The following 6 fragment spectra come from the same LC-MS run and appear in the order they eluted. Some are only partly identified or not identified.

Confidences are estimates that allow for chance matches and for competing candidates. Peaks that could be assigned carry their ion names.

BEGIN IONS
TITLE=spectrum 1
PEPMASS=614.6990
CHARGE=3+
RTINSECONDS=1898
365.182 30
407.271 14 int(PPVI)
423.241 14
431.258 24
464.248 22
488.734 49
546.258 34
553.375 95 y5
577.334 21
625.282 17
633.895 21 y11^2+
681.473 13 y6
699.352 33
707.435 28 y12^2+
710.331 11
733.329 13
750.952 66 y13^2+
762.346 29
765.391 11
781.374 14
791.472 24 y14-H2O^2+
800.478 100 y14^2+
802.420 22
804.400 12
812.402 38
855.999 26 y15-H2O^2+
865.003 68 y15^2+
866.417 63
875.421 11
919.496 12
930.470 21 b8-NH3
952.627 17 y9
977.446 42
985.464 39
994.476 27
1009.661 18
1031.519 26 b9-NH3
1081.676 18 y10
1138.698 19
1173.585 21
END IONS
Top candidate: IEVSFK(cam)EGTLKPPVIK
Confidence: 0.65
Close rivals: IEVSFKE(cam)GTLKPPVIK - 0.05
Same sequence; the site is what is uncertain.
Neutral mass: 1841.075 Da

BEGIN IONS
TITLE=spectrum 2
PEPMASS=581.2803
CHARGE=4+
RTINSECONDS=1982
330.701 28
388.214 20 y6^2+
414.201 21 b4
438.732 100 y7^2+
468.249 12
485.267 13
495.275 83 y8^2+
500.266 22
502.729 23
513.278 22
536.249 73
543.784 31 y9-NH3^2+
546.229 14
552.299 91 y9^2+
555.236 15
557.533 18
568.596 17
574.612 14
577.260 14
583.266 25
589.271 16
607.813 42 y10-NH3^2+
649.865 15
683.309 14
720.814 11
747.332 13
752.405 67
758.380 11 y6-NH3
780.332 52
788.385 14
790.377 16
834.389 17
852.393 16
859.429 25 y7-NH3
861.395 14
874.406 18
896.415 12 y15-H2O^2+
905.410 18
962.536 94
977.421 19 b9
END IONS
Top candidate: ADLNVPLDDNQNITDDTRIR, carrying an aluminium ion in place of three protons (+23.958 Da) at an undetermined site
Confidence: 0.40
Close rivals: -
Neutral mass: 2321.092 Da

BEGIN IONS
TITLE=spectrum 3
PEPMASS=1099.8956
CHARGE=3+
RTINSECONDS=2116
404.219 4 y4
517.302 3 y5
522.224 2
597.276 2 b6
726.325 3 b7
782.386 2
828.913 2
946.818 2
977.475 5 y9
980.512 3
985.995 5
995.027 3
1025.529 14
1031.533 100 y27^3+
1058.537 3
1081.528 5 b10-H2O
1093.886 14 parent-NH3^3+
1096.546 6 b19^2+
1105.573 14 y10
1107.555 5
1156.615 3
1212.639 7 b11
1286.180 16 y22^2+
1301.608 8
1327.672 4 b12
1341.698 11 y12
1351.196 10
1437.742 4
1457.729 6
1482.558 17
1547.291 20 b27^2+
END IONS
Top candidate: GFPGTHEFLLLDEGKWQHVKETTEIAEGK via the M+1 peak
Confidence: 0.50
Close rivals: GFPGTHEFLLLDEGKWQ(deam)HVKETTEIAEGK - 0.40
The 1 Da shift has two readings: isotope or deamidation.
Neutral mass: 3296.665 Da (M+1 peak)

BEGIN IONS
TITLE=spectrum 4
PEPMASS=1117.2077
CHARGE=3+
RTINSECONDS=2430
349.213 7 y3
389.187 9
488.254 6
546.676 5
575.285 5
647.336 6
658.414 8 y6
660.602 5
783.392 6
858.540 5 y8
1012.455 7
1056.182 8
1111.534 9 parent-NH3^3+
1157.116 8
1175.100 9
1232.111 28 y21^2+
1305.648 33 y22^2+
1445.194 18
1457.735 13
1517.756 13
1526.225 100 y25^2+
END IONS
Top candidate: NAIYDYFDSNYSN(deam)KFEKFEDLSPIVTTK
Confidence: 0.25
Close rivals: NAIYDYFDSN(deam)YSNKFEKFEDLSPIVTTK - 0.25
Same sequence; the site is what is uncertain.
Neutral mass: 3348.601 Da

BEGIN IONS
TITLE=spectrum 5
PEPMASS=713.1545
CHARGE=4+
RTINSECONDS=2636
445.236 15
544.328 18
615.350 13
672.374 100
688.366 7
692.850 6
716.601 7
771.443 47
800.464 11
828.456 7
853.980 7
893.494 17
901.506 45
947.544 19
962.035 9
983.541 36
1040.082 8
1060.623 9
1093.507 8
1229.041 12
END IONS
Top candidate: not identified
Neutral mass: 2848.589 Da

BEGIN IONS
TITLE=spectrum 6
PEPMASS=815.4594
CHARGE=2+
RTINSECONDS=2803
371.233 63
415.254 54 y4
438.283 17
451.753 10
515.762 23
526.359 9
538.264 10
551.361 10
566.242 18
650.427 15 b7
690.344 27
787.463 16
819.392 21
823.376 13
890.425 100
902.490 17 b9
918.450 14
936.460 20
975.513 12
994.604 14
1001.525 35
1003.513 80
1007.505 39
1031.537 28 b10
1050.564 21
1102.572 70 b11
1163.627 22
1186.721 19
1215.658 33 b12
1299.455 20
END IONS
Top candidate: VLPGVIALDEAIPVTV, carrying an aluminium ion in place of three protons (+23.958 Da) at an undetermined site
Confidence: 0.40
Close rivals: -
Neutral mass: 1628.904 Da

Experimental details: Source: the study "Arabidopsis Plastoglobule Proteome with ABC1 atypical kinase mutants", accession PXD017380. Source organism: Arabidopsis thaliana. Sample details: strain: Col-0; time: 2.5 weeks growth; medium: soil, 16 hour photoperiod. Proteins were subjected to digestion with trypsin. Spectra were acquired on Q Exactive.